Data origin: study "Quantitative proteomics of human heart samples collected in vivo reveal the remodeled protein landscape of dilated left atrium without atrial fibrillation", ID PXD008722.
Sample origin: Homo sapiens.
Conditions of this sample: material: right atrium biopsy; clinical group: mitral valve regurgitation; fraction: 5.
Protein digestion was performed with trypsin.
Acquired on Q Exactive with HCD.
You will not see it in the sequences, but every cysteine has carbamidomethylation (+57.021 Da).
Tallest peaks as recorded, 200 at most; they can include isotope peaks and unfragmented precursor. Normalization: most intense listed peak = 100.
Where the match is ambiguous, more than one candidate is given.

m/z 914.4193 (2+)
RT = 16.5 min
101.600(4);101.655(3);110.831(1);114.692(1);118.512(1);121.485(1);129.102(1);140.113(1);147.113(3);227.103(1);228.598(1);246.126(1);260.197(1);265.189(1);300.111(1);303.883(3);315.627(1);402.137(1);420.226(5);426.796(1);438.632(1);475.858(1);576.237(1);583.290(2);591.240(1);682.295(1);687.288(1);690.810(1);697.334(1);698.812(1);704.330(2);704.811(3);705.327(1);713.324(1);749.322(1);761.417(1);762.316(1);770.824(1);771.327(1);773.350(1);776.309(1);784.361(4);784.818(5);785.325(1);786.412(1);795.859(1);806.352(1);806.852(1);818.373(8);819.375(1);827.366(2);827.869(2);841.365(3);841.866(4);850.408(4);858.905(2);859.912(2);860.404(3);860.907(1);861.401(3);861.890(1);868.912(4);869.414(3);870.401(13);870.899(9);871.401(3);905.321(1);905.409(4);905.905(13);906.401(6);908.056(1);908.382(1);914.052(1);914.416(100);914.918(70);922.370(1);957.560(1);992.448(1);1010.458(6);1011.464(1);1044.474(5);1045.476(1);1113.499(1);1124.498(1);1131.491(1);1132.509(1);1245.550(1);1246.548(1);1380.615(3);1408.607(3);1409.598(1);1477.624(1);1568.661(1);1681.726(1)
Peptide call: CRVCKNPESNYCLK
Posterior probability: 0.99
Close rivals: -
Modifications: only the fixed ones | Molecular formula: C74H122N24O24S3 | Theoretical neutral mass: 1826.8226 Da | Precursor mass error: +0.8 ppm | Bond coverage: 9 of 13 | Protein: All-trans-retinol dehydrogenase [NAD(+)] ADH1B (ADH1B, P00325) | Protein positions: 101-114 | Organism: Homo sapiens | Measured neutral mass: 1826.824 Da
Assignments:
m/z 129.102: y1-H2O
m/z 147.113: y1
m/z 227.103: internal PE
m/z 260.197: y2
m/z 300.111: b2-NH3
m/z 420.226: y3
m/z 576.237: b4
m/z 583.290: y4
m/z 591.240: internal PESNY
m/z 697.334: y5
m/z 704.330: b5
m/z 704.811: b11(2+)
m/z 705.327: b5+i
m/z 776.309: b12-NH3(2+)
m/z 784.361: y6
m/z 784.818: b12(2+)
m/z 785.325: b12(2+)+i
m/z 818.373: b6
m/z 819.375: b6+i
m/z 841.365: b13(2+)
m/z 841.866: b13(2+)+i
m/z 905.409: precursor-H2O(2+)
m/z 905.905: precursor-NH3(2+)
m/z 906.401: precursor-NH3(2+)+i
m/z 914.416: precursor(2+)
m/z 914.918: precursor(2+)+i
m/z 992.448: y8-H2O
m/z 1010.458: y8
m/z 1011.464: y8+i
m/z 1044.474: b8
m/z 1045.476: b8+i
m/z 1113.499: b9-H2O
m/z 1124.498: y9
m/z 1131.491: b9
m/z 1245.550: b10
m/z 1246.548: b10+i
m/z 1380.615: a11
m/z 1408.607: b11
m/z 1409.598: b11+i
m/z 1568.661: b12
m/z 1681.726: b13